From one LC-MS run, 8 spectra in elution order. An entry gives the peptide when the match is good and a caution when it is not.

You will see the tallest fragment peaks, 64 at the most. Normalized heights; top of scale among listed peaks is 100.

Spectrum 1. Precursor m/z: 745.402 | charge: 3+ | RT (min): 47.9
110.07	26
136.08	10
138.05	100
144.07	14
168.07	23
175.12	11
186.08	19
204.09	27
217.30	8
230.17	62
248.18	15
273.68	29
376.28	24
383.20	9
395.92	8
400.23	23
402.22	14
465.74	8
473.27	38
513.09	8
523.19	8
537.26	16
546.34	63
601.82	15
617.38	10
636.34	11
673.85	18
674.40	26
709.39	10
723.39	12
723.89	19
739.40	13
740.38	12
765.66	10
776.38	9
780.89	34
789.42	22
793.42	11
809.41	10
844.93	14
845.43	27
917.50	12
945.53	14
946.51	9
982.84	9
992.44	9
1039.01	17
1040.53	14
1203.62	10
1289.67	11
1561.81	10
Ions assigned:
376.28	y1
546.34	y3
273.68	y3²⁺
617.38	y4
674.40	y5
789.42	y6
402.22	b2
945.53	b5
473.27	b5²⁺
601.82	b8²⁺
1289.67	b9
673.85	b10²⁺
723.39	b11²⁺
780.89	b12²⁺
809.41	b13²⁺
844.93	b14²⁺
636.34	b9-H2O²⁺
739.40	precursor-H2O³⁺
230.17	tag ion
723.89	b11²⁺+i
845.43	b14²⁺+i
Top candidate: [+229.1629]-GDK[+229.1629]GEP[+15.9949]GSSGVDGAP[+15.9949]GK[+229.1629] (more likely than not, 70%)

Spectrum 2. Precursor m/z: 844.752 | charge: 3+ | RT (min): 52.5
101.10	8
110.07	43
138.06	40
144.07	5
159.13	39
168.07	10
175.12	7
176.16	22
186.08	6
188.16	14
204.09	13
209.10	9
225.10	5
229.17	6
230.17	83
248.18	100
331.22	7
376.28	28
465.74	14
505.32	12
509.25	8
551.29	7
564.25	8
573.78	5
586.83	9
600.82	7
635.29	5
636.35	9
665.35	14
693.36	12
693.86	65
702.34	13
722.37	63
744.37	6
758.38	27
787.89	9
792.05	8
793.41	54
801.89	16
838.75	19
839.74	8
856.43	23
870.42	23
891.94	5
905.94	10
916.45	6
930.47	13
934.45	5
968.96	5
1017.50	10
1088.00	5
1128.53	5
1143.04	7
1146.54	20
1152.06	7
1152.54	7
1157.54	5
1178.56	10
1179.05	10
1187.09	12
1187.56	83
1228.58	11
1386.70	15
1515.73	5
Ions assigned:
175.12	y1
331.22	b1
702.34	b4
930.47	b6
1178.56	b19²⁺
110.07	Imm-H
230.17	tag ion
Top candidate: [+229.1629]-TNPC[+57.0215]LN[+0.9840]GGSC[+57.0215]LQAEGHRLC[+57.0215]R at M+2 (about even, 40%) or [+229.1629]-TNPC[+57.0215]LNGGSC[+57.0215]LQAEGHRLC[+57.0215]R at M+3 (less likely, 20%)
Either deamidation, or the instrument picked a heavier isotope.

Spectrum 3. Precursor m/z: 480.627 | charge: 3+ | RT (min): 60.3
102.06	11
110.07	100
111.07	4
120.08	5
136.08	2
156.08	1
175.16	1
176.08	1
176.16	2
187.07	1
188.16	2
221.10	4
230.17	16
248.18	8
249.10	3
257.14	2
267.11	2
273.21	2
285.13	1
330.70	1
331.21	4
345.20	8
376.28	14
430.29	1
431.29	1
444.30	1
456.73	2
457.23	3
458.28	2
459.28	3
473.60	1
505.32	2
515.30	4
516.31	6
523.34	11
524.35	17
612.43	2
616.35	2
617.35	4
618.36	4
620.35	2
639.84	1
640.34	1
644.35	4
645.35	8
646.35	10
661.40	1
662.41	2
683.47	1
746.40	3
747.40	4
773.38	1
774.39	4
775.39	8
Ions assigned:
376.28	y1
505.32	y2
620.35	y3
612.43	b4
683.47	b5
102.06	Imm-E
110.07	Imm-H
230.17	tag ion
Top candidate: [+229.1629]-VILGAHN[+0.9840]EK[+229.1629] (about even, 45%)

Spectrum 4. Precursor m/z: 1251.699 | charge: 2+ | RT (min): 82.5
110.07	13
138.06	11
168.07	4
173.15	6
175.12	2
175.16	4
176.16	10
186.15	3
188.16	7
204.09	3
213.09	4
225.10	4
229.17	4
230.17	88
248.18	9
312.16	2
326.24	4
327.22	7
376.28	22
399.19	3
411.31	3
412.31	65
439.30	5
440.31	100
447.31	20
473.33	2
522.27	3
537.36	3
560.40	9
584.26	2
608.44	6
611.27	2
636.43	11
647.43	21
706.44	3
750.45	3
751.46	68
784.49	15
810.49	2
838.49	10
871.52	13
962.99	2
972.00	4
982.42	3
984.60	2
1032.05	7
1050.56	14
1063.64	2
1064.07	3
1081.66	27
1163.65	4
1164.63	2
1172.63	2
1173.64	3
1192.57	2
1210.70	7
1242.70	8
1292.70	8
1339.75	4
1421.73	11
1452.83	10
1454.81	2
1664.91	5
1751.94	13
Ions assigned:
376.28	y1
447.31	y2
560.40	y3
647.43	y4
784.49	y5
871.52	y6
984.60	y7
1081.66	y8
1210.70	y9
1339.75	y10
1452.83	y11
1664.91	y13
1751.94	y14
1032.05	y17²⁺
327.22	b1
440.31	b2
537.36	b3
636.43	b4
751.46	b5
838.49	b6
1050.56	b8
1163.65	b9
1292.70	b10
1421.73	b11
972.00	b16²⁺
1064.07	b18²⁺
1063.64	y8-H2O
962.99	b16-H2O²⁺
412.31	a2
608.44	a4
810.49	a6
1242.70	precursor-H2O²⁺
213.09	internal PD
225.10	internal SH
312.16	internal PVD
399.19	internal PVDS
522.27	internal PLSHS
584.26	internal PDLEE
611.27	internal PVDSPD
110.07	Imm-H
230.17	tag ion
Top candidate: [+229.1629]-PIPVDSPDLEEPLSHSIAK[+229.1629] (almost certain, 99%)

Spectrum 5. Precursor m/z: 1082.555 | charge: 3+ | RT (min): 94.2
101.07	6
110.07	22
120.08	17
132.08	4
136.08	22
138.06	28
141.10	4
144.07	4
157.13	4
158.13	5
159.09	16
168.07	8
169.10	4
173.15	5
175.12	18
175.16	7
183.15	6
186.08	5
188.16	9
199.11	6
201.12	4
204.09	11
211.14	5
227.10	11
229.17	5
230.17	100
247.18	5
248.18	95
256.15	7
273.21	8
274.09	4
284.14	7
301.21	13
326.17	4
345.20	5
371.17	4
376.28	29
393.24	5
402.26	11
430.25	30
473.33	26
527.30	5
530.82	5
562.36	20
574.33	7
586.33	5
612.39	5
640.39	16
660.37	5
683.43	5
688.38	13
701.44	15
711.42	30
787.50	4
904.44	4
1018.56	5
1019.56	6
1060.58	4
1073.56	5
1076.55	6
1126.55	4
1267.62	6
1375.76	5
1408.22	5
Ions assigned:
175.12	y1
574.33	y5
530.82	y7²⁺
1375.76	y9
688.38	y9²⁺
904.44	y13²⁺
1267.62	y19²⁺
301.21	b1
430.25	b2
527.30	b3
640.39	b4
711.42	b5
273.21	a1
402.26	a2
612.39	a4
683.43	a5
1076.55	precursor-NH3³⁺
371.17	internal PWS
101.07	Imm-Q
159.09	Imm-W
230.17	tag ion
Top candidate: [+229.1629]-AEPLAPWSQVEGMEDWEK[+229.1629]ESALQR at M+1 (highly likely, 90%)

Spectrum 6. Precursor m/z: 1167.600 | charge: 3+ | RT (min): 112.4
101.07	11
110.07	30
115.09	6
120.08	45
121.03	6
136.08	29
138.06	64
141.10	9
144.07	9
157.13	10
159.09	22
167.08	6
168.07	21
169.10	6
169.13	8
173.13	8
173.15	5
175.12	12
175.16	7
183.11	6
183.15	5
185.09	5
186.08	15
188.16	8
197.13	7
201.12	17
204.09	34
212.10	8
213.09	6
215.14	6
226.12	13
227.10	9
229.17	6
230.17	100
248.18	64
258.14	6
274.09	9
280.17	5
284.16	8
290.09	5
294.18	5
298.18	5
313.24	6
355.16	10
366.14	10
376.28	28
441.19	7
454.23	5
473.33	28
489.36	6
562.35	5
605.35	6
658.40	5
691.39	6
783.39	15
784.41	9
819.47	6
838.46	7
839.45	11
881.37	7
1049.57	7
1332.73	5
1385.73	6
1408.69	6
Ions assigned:
376.28	y1
605.35	b3
839.45	b5
1049.57	b7
294.18	y3-NH3²⁺
658.40	y4-NH3
1332.73	b10-H2O
101.07	Imm-Q
120.08	Imm-F
230.17	tag ion
Top candidate: [+229.1629]-LFN[+0.9840]SFPITVTVPQEVSSPDFM[+15.9949]ENAVEK[+229.1629] (less likely, 20%) or [+229.1629]-PK[+229.1629]VEHLTGYEVFEC[+57.0215]THNMAYM[+15.9949]LK[+229.1629] (less likely, 10%) or [+229.1629]-LFN[+0.9840]SFPITVTVP[+15.9949]QEVSSPDFMENAVEK[+229.1629] (less likely, 5%)

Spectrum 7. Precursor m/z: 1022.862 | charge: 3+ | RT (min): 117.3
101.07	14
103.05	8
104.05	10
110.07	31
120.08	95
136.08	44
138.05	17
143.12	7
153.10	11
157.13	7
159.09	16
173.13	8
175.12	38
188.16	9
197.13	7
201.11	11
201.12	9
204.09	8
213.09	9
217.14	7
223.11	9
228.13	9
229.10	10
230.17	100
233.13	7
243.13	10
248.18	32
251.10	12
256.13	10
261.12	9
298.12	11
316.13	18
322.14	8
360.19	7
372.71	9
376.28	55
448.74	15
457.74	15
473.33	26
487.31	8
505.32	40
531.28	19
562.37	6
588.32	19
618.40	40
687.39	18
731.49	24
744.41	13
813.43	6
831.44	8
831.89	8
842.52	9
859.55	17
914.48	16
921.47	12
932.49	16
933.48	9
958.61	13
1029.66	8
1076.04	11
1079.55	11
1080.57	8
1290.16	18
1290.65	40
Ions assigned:
376.28	y1
505.32	y2
618.40	y3
731.49	y4
859.55	y5
958.61	y6
1029.66	y7
251.10	b2
322.14	b3
487.31	y2-H2O
842.52	y5-NH3
223.11	a2
101.07	Imm-Q
104.05	Imm-M
136.08	Imm-Y
230.17	tag ion
Top candidate: SYATGIQAQGGTNINDAMLMAVQLLEK[+229.1629] (highly likely, 90%)

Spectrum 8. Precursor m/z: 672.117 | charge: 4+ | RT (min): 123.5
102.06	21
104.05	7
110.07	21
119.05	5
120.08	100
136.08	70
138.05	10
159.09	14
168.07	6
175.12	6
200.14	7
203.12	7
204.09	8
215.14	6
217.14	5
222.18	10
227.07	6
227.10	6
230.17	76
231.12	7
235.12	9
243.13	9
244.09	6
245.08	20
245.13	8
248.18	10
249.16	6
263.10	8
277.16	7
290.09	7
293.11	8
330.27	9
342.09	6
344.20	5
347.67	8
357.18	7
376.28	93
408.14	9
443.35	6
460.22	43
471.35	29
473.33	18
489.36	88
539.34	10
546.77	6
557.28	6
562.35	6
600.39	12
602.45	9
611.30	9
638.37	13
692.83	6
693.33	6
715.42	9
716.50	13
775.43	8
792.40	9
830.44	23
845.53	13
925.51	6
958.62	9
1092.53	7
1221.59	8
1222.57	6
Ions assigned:
376.28	y1
489.36	y2
602.45	y3
716.50	y4
845.53	y5
958.62	y6
471.35	b2
600.39	b3
715.42	b4
830.44	b5
1092.53	b7
546.77	b7²⁺
1221.59	b8
611.30	b8²⁺
692.83	b9²⁺
330.27	a1
443.35	a2
203.12	internal MV-CO
215.14	internal LE-CO
217.14	internal IM-CO
227.07	internal ED-H2O
231.12	internal MV
243.13	internal LE
244.09	internal EN
245.08	internal ED
245.13	internal IM
249.16	internal YI-CO
263.10	internal DF
277.16	internal YI
293.11	internal EY
344.20	internal IMV
357.18	internal IEN
408.14	internal DEY
102.06	Imm-E
104.05	Imm-M
120.08	Imm-F
136.08	Imm-Y
230.17	tag ion
693.33	b9²⁺+i
Top candidate: K[+229.1629]LEDDFDEYIMVIENIIK[+229.1629] (almost certain, 98%)

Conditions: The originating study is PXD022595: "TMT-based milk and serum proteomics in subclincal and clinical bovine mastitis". This sample is of Bos taurus origin. BCA protein assay; 35 µg protein reduced (DTT), alkylated (IAA), acetone-precipitated, trypsin-digested; TMT sixplex labelling with pooled internal standard; DDA LC-MS/MS on Q Exactive. The sample: material: serum. Digested with trypsin. MS/MS acquired on Q Exactive.